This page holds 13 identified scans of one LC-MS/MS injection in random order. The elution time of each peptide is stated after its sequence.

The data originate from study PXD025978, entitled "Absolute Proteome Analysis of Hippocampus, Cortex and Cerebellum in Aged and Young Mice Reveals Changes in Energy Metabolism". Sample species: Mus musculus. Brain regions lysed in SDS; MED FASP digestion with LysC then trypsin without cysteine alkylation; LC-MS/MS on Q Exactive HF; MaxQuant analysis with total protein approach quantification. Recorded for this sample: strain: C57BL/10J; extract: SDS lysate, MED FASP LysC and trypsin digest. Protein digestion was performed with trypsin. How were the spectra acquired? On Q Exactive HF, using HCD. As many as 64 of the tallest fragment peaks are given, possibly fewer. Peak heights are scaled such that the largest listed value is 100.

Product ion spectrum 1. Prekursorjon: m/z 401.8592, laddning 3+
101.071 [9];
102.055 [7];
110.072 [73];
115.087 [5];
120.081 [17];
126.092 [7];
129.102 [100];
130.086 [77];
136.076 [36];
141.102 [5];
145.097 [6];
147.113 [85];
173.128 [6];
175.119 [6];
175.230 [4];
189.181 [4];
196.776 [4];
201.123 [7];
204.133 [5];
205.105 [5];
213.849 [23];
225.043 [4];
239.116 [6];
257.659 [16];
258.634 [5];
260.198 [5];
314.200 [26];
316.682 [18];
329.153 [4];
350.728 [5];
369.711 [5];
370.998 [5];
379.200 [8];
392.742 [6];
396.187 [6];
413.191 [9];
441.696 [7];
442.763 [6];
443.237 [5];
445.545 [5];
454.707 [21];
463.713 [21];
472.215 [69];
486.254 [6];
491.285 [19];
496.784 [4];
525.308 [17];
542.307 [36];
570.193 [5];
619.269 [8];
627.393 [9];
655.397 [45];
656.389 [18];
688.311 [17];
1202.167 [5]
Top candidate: RAEDLCHTMK
Confidence: 99%
Assignments:
- y1-H2O, 129.102
- y1, 147.113
- y1-NH3, 130.086
- imm. H, 110.072
- b4, 472.215
- b8-H2O(2+), 454.707
- b8(2+), 463.713
- b6, 688.311
- b7(2+), 413.191
- y5, 619.269
- y3, 379.200
- imm. E, 102.055
- p-NH3(3+), 396.187
- int(HT), 239.116
- y4(2+), 258.634
RT: 22.5 min

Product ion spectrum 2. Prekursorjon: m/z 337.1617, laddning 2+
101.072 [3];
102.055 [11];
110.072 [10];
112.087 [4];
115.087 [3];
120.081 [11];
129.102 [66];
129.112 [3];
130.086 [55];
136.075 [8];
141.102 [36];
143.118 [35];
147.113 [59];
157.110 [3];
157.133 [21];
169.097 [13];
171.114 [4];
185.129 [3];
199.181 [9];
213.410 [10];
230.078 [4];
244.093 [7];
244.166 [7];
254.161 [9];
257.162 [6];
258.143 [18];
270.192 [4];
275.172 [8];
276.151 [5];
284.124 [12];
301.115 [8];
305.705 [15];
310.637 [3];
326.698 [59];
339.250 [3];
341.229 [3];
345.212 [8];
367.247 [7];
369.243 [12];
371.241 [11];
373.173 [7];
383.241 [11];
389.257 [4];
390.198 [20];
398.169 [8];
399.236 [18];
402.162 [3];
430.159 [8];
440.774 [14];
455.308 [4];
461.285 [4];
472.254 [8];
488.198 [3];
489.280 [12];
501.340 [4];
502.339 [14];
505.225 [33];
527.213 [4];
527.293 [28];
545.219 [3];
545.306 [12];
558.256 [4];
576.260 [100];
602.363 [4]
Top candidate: GGDAEPK
Confidence: 85%
Assignments:
- y1-H2O, 129.102
- y1, 147.113
- y1-NH3, 130.086
- imm. E, 102.055
- b5, 430.159
- b4, 301.115
- y2, 244.166
- b3, 230.078
- b6, 527.213
- a5, 402.162
RT: 28.1 min

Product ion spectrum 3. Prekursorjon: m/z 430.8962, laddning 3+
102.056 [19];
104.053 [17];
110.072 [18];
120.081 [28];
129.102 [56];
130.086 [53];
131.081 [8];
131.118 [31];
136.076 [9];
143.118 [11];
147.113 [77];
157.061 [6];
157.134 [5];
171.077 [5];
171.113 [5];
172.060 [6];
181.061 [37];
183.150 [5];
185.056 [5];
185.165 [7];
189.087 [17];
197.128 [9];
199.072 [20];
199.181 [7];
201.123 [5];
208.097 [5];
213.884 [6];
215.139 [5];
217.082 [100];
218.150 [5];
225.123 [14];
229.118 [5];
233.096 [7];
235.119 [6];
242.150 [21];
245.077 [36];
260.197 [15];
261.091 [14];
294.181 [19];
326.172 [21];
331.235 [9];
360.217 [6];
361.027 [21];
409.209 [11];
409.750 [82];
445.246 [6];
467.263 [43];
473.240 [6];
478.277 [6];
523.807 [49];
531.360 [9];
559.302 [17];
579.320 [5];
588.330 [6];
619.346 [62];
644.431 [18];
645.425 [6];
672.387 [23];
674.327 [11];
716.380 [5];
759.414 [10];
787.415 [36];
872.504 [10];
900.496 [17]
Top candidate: DELDVRMTALK
Confidence: 99%
Assignments:
- a2, 217.082
- y7(2+), 409.750
- y1, 147.113
- y1-H2O, 129.102
- y1-NH3, 130.086
- y9(2+), 523.807
- y8(2+), 467.263
- b2, 245.077
- imm. E, 102.056
- imm. M, 104.053
- y2, 260.197
- y3, 331.235
- int(MT), 233.096
- y6(2+), 360.217
- y10(2+), 588.330
- int(LD), 229.118
- int(LD-CO), 201.123
- y10-H2O(2+), 579.320
RT: 63.5 min

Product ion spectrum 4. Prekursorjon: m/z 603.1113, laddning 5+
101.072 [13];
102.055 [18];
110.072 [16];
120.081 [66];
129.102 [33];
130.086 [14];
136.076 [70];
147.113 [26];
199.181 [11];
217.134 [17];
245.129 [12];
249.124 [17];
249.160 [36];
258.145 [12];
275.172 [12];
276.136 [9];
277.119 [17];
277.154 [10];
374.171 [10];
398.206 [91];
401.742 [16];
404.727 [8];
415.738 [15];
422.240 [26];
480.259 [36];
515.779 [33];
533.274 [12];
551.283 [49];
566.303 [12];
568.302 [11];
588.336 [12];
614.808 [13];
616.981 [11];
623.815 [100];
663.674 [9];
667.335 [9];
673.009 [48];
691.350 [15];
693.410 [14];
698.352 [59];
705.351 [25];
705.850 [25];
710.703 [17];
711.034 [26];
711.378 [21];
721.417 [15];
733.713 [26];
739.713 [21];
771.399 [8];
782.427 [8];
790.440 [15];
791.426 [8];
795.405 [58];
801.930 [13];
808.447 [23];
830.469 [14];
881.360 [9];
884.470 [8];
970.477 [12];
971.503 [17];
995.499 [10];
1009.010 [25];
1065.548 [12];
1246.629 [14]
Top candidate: YIFRLHEATDYPWRPALSPFEFQK
Confidence: 99%
Assignments:
- b10(2+), 623.815
- y6(2+), 398.206
- imm. Y, 136.076
- imm. F, 120.081
- y5, 698.352
- y6, 795.405
- y4, 551.283
- b16(3+), 673.009
- b7(2+), 480.259
- a2, 249.160
- b8(2+), 515.779
- y1-H2O, 129.102
- y3, 422.240
- y1, 147.113
- b17(3+)+i, 711.034
- b16(2+), 1009.010
- b11(2+)+i, 705.850
- b11(2+), 705.351
- b18(3+), 739.713
- imm. E, 102.055
- int(FE), 277.119
- int(PF-CO), 217.134
- int(FE-CO), 249.124
- b17(3+), 710.703
- imm. H, 110.072
- b6(2+), 415.738
- int(PWRPAL), 721.417
- b5, 693.410
- b10, 1246.629
- b6, 830.469
- y1-NH3, 130.086
- y13(2+), 801.930
- imm. Q, 101.072
- b10-H2O(2+), 614.808
- y2-NH3, 258.145
- b17(2+), 1065.548
- y2, 275.172
- int(PF), 245.129
- b9(2+), 566.303
- y4-H2O, 533.274
- b14(3+), 616.981
- int(PFE), 374.171
- b2, 277.154
- int(FQ), 276.136
RT: 96.6 min

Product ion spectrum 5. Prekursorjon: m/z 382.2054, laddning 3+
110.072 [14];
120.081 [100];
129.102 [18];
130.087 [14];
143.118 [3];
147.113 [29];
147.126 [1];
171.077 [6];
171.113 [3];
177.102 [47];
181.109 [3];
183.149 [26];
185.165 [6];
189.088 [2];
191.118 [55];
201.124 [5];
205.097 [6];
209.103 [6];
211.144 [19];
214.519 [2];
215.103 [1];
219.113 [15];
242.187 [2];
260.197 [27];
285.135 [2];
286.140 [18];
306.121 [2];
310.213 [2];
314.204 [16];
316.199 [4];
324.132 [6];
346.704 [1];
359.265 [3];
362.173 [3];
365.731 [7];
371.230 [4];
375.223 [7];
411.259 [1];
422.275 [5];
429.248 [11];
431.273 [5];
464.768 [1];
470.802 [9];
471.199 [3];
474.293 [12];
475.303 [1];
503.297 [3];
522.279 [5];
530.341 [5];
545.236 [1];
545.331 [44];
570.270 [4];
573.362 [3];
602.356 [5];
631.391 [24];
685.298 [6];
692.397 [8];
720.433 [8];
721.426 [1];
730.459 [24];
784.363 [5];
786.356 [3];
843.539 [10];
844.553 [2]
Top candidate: TDAHFVDVIK
Confidence: 99%
Assignments:
- imm. F, 120.081
- y1, 147.113
- y2, 260.197
- y1-H2O, 129.102
- y1-NH3, 130.087
- imm. H, 110.072
- y4, 474.293
- y7(2+), 429.248
- y6, 720.433
- int(DAH), 324.132
- y9(2+), 522.279
- int(DAHF), 471.199
- y5, 573.362
- int(FVD), 362.173
- y3, 359.265
- a2, 189.088
- y2-H2O, 242.187
- y8(2+), 464.768
Further peaks fit a co-eluting peptide: GFPLVTVQRK, 3+, precursor 382.23. Ions: b2 205.097, y3 431.273, y4 530.341, y5 631.391, y6 730.459, y7 843.539
RT: 56.4 min

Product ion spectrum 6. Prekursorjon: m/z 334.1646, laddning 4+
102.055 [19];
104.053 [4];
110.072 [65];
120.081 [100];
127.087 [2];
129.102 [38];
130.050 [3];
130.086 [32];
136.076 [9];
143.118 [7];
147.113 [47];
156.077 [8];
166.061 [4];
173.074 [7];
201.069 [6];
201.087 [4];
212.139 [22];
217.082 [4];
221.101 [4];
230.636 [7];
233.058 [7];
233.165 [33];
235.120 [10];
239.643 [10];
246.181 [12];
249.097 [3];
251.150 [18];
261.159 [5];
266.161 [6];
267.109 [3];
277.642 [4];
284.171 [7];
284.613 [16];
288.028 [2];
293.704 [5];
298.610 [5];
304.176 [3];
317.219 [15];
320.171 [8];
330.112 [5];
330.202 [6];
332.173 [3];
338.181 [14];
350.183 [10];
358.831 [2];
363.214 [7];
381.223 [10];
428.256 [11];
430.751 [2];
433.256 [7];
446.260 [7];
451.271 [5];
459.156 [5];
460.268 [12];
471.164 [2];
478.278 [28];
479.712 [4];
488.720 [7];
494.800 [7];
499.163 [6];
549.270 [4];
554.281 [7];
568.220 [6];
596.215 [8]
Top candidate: LFPCEEHPPHK
Confidence: 99%
Assignments:
- imm. F, 120.081
- imm. H, 110.072
- y1, 147.113
- y1-H2O, 129.102
- a2, 233.165
- y1-NH3, 130.086
- y4, 478.278
- imm. E, 102.055
- y4-H2O, 460.268
- y4(2+), 239.643
- int(HP), 235.120
- y3, 381.223
- int(PCEEH), 596.215
- y8(2+), 488.720
- int(PC-CO), 173.074
- y2, 284.171
- y3-H2O, 363.214
- int(CE), 233.058
- y2-H2O, 266.161
- int(CEEH), 499.163
- int(PC), 201.069
- int(PCE), 330.112
- int(PCEE), 459.156
- b2, 261.159
- y8-H2O(2+), 479.712
- int(EH), 267.109
- int(EH-H2O), 249.097
- int(HPP), 332.173
Further peaks fit a co-eluting peptide: LHSLCEAVK, 3+, precursor 333.85. Ions: y2 246.181, b2 251.150, y3 317.219, b3 338.181, y4 446.260, y5 549.270
RT: 35.6 min

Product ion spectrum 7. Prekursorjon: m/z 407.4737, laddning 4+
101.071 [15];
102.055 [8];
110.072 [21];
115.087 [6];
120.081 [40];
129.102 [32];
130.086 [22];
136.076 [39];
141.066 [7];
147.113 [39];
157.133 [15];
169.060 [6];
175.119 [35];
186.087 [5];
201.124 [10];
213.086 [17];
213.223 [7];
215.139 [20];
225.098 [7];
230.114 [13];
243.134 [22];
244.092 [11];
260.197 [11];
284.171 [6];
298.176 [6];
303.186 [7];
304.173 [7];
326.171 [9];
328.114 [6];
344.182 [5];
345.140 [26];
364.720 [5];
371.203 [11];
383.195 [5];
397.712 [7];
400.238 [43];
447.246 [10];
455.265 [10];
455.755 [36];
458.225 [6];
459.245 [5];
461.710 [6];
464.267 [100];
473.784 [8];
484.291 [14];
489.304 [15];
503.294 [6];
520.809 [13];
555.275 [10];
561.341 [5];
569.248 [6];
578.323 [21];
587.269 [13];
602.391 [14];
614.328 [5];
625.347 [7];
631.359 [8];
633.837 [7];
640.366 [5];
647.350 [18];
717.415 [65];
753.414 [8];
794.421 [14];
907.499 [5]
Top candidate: IETQDIQALRFHR
Confidence: 99%
Assignments:
- y7(2+), 464.267
- y6(2+), 400.238
- imm. F, 120.081
- y7-NH3(2+), 455.755
- y1, 175.119
- int(TQD), 345.140
- b2, 243.134
- imm. H, 110.072
- y9(2+), 578.323
- a2, 215.139
- imm. Q, 101.071
- y8(2+), 520.809
- b5, 587.269
- int(TQ), 230.114
- int(QD), 244.092
- b3-H2O, 326.171
- imm. E, 102.055
- y10-NH3(2+), 633.837
- int(TQDI), 458.225
- y5(2+), 364.720
- y3, 459.245
- b3, 344.182
Further peaks fit a co-eluting peptide: ANELFYLSHK, 3+, precursor 407.88. Ions: y1 147.113, b2 186.087, y2 284.171, y3 371.203, y4 484.291, y5 647.350, y6 794.421, y7 907.499
RT: 57.1 min

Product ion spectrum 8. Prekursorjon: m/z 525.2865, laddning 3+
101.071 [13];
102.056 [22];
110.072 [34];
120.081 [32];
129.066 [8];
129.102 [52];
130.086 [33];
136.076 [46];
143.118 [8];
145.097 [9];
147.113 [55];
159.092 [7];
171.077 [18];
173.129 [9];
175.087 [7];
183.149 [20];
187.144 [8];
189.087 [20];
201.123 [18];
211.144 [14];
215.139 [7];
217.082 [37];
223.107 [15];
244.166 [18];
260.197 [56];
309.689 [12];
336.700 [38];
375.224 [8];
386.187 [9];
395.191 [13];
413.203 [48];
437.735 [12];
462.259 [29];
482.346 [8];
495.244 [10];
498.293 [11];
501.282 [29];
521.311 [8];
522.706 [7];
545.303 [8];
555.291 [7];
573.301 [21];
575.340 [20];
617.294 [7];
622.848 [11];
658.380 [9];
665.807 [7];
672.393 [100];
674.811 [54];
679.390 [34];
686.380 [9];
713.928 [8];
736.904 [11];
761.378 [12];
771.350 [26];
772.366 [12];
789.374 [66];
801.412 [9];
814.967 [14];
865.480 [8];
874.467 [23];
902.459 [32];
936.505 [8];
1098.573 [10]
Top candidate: TDLSRESIPLSDLK
Confidence: 99%
Assignments:
- y6, 672.393
- b7, 789.374
- y2, 260.197
- y1, 147.113
- y1-H2O, 129.102
- int(PLSD), 413.203
- y6(2+), 336.700
- b2, 217.082
- y12(2+), 679.390
- y1-NH3, 130.086
- b8, 902.459
- y9(2+), 501.282
- y4, 462.259
- a8, 874.467
- imm. E, 102.056
- b5, 573.301
- y5, 575.340
- a2, 189.087
- int(IP-CO), 183.149
- int(LS), 201.123
- int(IP), 211.144
- b7(2+), 395.191
- a7, 761.378
- y11(2+), 622.848
- y13(2+), 736.904
- b7-H2O(2+), 386.187
- int(LS-CO), 173.129
- a5, 545.303
- y3, 375.224
- b5-H2O, 555.291
RT: 69.6 min

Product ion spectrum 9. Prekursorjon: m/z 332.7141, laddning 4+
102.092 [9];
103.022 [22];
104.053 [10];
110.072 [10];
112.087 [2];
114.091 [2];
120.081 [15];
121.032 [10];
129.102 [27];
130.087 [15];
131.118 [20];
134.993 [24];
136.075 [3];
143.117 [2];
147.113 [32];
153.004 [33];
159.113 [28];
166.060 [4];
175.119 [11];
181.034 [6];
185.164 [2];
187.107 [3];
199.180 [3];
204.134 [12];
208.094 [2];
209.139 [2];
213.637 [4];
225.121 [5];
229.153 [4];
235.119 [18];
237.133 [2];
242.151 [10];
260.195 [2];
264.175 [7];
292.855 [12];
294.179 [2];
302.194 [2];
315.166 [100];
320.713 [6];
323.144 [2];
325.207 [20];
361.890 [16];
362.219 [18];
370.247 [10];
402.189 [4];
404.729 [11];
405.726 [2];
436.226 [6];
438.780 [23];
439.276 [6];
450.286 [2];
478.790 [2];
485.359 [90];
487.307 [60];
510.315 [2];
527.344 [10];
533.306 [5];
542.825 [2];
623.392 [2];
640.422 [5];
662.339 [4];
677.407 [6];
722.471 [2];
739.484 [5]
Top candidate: ILQPHVIPVRR
Confidence: 98%
Assignments:
- y8(2+), 487.307
- y7(2+), 438.780
- y8(3+), 325.207
- y7(3+), 292.855
- y1, 175.119
- y4, 527.344
- imm. H, 110.072
- y6(2+), 370.247
- y4(2+), 264.175
- y5(2+), 320.713
- y5, 640.422
- a2, 199.180
- y6-NH3, 722.471
- y4-NH3, 510.315
- y5-NH3, 623.392
- y9-NH3(2+), 542.825
- y8-NH3(2+), 478.790
- imm. R-NH3, 112.087
RT: 46.0 min

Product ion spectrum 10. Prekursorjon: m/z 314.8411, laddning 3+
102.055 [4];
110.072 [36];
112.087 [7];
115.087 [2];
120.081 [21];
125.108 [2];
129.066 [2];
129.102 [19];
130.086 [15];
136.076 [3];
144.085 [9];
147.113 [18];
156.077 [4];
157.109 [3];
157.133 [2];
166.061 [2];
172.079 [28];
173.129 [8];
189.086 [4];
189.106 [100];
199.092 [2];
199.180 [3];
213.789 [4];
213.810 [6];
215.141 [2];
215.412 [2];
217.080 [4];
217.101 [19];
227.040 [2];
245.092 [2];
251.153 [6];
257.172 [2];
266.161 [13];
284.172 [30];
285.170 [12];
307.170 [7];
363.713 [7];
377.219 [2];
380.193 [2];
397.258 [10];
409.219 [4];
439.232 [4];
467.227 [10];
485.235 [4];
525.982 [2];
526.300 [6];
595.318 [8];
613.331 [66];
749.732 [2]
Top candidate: LCLSEIHK
Confidence: 99%
Assignments:
- a2, 189.106
- y5, 613.331
- imm. H, 110.072
- y2, 284.172
- y1-H2O, 129.102
- b2, 217.101
- y1, 147.113
- y1-NH3, 130.086
- y2-H2O, 266.161
- y3, 397.258
- int(SEIH), 467.227
- y5-H2O, 595.318
- y6(2+), 363.713
- y5(2+), 307.170
- y4, 526.300
- int(IH), 251.153
- imm. E, 102.055
- int(EIH), 380.193
- b2-H2O, 199.092
RT: 43.4 min

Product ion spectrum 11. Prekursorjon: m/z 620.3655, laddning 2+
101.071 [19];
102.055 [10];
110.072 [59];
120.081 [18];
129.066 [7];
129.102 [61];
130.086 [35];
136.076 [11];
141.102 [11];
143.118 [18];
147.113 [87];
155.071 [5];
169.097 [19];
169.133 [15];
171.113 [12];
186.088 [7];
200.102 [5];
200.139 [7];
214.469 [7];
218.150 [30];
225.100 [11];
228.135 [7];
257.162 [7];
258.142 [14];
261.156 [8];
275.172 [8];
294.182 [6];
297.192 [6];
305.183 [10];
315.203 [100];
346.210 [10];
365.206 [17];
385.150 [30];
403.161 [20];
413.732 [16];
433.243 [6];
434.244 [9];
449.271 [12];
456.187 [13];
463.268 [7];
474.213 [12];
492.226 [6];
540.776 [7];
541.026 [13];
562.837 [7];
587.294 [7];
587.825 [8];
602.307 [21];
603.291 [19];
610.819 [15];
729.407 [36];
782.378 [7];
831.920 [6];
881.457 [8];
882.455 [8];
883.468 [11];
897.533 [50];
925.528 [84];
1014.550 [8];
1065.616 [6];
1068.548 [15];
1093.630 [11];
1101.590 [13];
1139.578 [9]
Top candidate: SPIRFQPVPAK
Confidence: 99%
Assignments:
- y3, 315.203
- y1, 147.113
- b8, 925.528
- y1-H2O, 129.102
- a8, 897.533
- b6, 729.407
- y1-NH3, 130.086
- y2, 218.150
- imm. Q, 101.071
- imm. F, 120.081
- b6(2+), 365.206
- b7(2+), 413.732
- y2-H2O, 200.139
- b8(2+), 463.268
- int(PVP), 294.182
- y3-H2O, 297.192
RT: 49.2 min

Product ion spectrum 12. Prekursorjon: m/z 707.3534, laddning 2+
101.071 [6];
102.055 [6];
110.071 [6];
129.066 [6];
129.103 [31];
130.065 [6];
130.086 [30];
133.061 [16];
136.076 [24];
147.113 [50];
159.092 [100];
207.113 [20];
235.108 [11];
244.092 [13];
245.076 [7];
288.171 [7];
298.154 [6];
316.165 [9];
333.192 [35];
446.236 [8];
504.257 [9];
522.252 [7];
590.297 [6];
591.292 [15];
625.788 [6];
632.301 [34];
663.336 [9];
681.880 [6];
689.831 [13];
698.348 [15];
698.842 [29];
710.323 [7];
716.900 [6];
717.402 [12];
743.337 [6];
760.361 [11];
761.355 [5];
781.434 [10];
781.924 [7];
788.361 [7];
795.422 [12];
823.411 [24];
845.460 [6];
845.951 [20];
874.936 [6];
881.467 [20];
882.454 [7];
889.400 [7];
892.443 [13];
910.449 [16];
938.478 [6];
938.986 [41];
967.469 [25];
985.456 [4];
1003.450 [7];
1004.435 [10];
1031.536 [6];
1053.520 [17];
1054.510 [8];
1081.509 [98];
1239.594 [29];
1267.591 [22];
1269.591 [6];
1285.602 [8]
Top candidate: AYMRTSISGNWK
Confidence: 99%
Assignments:
- imm. W, 159.092
- b10, 1081.509
- y1, 147.113
- y2, 333.192
- y1-H2O, 129.103
- y1-NH3, 130.086
- a11, 1239.594
- p-NH3(2+), 698.842
- b9, 967.469
- b7, 823.411
- imm. Y, 136.076
- b11, 1267.591
- a2, 207.113
- a10, 1053.520
- b8, 910.449
- y5, 591.292
- p-H2O(2+), 698.348
- y8, 892.443
- a7, 795.422
- b2, 235.108
- y2-NH3, 316.165
- y4, 504.257
- b6, 710.323
- b4, 522.252
- a8, 882.454
- y10(2+), 590.297
- b11-NH3(2+), 625.788
- y9-NH3, 1031.536
RT: 47.2 min

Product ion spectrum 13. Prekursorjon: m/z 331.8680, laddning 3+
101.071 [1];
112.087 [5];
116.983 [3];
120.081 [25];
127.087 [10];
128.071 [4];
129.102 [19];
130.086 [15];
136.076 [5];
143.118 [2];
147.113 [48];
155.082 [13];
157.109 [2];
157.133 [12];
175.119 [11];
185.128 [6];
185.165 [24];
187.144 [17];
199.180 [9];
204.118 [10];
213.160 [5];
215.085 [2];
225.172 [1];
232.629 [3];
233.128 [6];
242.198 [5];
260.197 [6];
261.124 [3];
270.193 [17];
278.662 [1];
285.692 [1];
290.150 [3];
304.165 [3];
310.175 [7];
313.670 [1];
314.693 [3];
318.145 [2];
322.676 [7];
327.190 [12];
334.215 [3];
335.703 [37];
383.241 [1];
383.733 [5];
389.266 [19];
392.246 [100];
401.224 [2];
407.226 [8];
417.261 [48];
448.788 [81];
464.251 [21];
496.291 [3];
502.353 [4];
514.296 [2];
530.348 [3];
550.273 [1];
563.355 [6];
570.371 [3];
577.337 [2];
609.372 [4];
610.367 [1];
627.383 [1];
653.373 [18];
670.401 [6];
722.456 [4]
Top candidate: RLFLGPYK
Confidence: 99%
Assignments:
- y1, 147.113
- b3, 417.261
- imm. F, 120.081
- y4, 464.251
- a3, 389.266
- y1-H2O, 129.102
- b2, 270.193
- y1-NH3, 130.086
- y3(2+), 204.118
- b2-NH3(2+), 127.087
- y3, 407.226
- y2, 310.175
- imm. Y, 136.076
- imm. R-NH3, 112.087
- a2, 242.198
- a4, 502.353
- b4, 530.348
- y4(2+), 232.629
- y5, 577.337
- int(GPY), 318.145
RT: 53.4 min